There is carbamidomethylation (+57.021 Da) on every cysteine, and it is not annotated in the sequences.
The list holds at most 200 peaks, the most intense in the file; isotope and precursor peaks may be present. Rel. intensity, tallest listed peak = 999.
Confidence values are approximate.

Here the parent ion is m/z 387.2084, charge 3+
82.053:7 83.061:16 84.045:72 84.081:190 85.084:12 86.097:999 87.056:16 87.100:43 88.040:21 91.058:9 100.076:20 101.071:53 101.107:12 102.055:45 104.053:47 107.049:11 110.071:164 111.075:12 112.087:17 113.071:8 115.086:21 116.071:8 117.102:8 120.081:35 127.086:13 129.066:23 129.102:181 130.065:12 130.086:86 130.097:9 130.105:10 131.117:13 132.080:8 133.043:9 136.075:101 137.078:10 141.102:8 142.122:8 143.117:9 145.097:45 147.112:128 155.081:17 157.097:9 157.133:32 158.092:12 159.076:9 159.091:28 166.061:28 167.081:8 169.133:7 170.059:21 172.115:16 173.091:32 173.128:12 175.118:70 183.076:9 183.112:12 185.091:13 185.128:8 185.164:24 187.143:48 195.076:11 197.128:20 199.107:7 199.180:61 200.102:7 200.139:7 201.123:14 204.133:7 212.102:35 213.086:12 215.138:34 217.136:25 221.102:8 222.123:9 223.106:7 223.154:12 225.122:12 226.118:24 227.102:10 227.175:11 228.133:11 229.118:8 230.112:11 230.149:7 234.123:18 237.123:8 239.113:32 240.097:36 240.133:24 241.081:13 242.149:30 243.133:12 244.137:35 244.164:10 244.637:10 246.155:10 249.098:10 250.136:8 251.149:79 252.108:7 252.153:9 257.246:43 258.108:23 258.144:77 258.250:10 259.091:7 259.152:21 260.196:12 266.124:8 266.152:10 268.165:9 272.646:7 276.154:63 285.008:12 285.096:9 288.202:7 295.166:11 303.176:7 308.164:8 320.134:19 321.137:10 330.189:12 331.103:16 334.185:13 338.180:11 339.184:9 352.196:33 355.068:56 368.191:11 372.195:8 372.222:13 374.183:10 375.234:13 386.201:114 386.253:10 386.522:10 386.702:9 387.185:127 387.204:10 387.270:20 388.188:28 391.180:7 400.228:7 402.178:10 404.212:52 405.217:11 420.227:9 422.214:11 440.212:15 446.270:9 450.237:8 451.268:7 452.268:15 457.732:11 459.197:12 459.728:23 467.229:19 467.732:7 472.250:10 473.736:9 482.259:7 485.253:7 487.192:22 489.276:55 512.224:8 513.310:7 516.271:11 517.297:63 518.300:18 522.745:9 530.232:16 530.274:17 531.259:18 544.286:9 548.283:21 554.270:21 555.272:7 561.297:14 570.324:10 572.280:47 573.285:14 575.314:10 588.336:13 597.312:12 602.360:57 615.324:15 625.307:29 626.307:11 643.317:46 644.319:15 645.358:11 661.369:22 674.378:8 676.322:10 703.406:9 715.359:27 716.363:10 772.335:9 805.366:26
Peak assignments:
m/z 84.045: Imm-E-H2O
m/z 84.081: Imm-K-NH3
m/z 85.084: Imm-K-NH3 isotope
m/z 86.097: Imm-L/I
m/z 87.100: Imm-L/I isotope
m/z 101.071: Imm-Q
m/z 101.107: Imm-K
m/z 102.055: Imm-E
m/z 110.071: Imm-H
m/z 111.075: Imm-H isotope
m/z 129.066: internal-GA
m/z 129.102: y1-H2O
m/z 130.086: y1-NH3
m/z 136.075: Imm-Y
m/z 137.078: Imm-Y isotope
m/z 147.112: y1
m/z 157.133: internal-AI-CO
m/z 185.128: internal-AI
m/z 221.102: internal-HT-H2O
m/z 223.154: a2
m/z 230.112: internal-QE-CO
m/z 239.113: internal-HT
m/z 240.097: internal-QE-H2O
m/z 242.149: internal-IQ
m/z 251.149: b2
m/z 252.153: b2 isotope
m/z 258.108: internal-QE
m/z 258.144: y2-H2O
m/z 259.152: y4++
m/z 276.154: y2
m/z 334.185: b3-H2O
m/z 352.196: b3
m/z 386.201: y3-H2O
m/z 387.204: parent+++
m/z 402.178: internal-HTY
m/z 404.212: y3
m/z 405.217: y3 isotope
m/z 459.197: internal-HTYG
m/z 517.297: y4
m/z 518.300: y4 isotope
m/z 544.286: a5
m/z 554.270: b5-H2O
m/z 555.272: b5-H2O isotope
m/z 570.324: y5-H2O
m/z 572.280: b5
m/z 573.285: b5 isotope
m/z 588.336: y5
m/z 615.324: a6
m/z 625.307: b6-H2O
m/z 626.307: b6-H2O isotope
m/z 643.317: b6
m/z 644.319: b6 isotope
m/z 645.358: y6
Sequence: IHTYGAIQEK [secure, 99%]
Elemental formula: C52H82N14O16
Error: +0.0 ppm
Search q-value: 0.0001
Protein match: Very long-chain specific acyl-CoA dehydrogenase, mitochondrial (ACADVL, A0A671WET0)
Residues: 377-386
Species: Sparus aurata
Order not shown by the fragments: I1-H2

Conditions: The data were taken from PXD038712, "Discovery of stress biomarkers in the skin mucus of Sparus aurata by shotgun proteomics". In terms of species, the sample is from Sparus aurata. For digestion, trypsin was used. Instrument of acquisition: Q Exactive.